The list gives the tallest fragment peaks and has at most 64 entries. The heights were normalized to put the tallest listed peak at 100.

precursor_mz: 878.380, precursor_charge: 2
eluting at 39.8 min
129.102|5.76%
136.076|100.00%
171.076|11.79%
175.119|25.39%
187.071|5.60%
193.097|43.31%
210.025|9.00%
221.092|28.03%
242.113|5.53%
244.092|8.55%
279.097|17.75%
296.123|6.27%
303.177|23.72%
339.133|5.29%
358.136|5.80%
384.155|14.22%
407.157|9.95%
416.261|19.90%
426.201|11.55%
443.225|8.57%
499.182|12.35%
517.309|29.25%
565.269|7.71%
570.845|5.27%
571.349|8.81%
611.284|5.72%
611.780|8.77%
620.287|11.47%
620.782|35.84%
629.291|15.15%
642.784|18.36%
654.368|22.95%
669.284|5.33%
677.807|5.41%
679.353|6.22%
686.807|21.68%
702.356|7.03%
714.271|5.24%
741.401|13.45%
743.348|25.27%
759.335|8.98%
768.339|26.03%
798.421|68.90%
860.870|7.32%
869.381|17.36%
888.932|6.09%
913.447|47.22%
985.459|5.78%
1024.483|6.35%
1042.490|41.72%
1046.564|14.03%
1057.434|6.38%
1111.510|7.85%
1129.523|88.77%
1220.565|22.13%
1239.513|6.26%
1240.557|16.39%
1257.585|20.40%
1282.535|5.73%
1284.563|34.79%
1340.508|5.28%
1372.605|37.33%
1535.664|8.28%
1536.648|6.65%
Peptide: GYYN(deam)QSEDGSHTLQR (80%); GYYN(deam)QSEDGSHTIQR (15%)
Measured neutral mass: 1754.745 Da
Annotated peaks (first sequence): 136.076 = imm. Y; 175.119 = y1; 193.097 = a2; 221.092 = b2; 244.092 = internal-N(deam)Q; 279.097 = internal-YN(deam); 303.177 = y2; 384.155 = b3; 407.157 = internal-YN(deam)Q; 416.261 = y3; 499.182 = b4; 517.309 = y4; 565.269 = y10++; 620.287 = y11-H2O++; 620.782 = y11-NH3++; 629.291 = y11++; 654.368 = y5; 677.807 = y12-H2O++; 686.807 = y12++; 714.271 = b6; 741.401 = y6; 759.335 = y13-H2O++; 768.339 = y13++; 798.421 = y7; 869.381 = precursor-H2O++; 913.447 = y8; 1024.483 = y9-H2O; 1042.490 = y9; 1111.510 = y10-H2O; 1129.523 = y10; 1240.557 = y11-NH3; 1257.585 = y11; 1340.508 = b12; 1372.605 = y12; 1535.664 = y13

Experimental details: The sample was obtained from Homo sapiens. Sample details: material: lung tissue; clinical group: lung adenocarcinoma tumor; method: nanoLC-MS/MS, Q Exactive Plus, data-dependent, label-free. Fragmentation technique: HCD.